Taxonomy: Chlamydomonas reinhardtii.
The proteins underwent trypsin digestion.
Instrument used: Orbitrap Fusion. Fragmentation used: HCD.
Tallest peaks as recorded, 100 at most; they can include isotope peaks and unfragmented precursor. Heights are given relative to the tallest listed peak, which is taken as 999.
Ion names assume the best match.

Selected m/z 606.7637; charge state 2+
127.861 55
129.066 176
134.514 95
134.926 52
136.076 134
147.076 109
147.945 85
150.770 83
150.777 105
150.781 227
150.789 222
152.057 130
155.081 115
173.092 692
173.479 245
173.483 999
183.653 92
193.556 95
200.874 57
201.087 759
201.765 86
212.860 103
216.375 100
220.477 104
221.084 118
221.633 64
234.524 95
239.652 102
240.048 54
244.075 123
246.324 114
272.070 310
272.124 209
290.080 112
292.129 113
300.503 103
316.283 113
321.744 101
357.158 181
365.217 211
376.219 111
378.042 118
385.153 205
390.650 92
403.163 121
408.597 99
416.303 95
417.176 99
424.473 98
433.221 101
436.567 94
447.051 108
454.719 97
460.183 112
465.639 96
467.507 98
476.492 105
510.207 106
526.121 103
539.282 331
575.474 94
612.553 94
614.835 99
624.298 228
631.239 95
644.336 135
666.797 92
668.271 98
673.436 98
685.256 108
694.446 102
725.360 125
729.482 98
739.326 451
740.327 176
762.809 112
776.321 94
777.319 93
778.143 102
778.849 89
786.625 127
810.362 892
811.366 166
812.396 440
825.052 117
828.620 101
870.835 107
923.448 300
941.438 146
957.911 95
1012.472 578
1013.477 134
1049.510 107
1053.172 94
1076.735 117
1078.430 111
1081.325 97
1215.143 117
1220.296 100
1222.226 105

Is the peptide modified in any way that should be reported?
Yes, it has carbamidomethylation on C2.

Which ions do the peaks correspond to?
365.217 y3 +FAK, 624.298 y6 +SGD, 739.326 y7 +D, 810.362 y8 +A, 923.448 y9 +I, 290.080 b2 +EC[+57.0215], 403.163 b3 +I, 272.070 b2-H2O, 385.153 b3-H2O, 740.327 y7 M+1, 811.366 y8 M+1

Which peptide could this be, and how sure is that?
- EC[+57.0215]IADSGDFAK - 0.99
Likely also present: AEAESWYQTK [z=2] - 201.087 b2, 272.124 b3, 376.219 y3, 539.282 y4, 725.360 y5, 812.396 y6, 941.438 y7, 1012.472 y8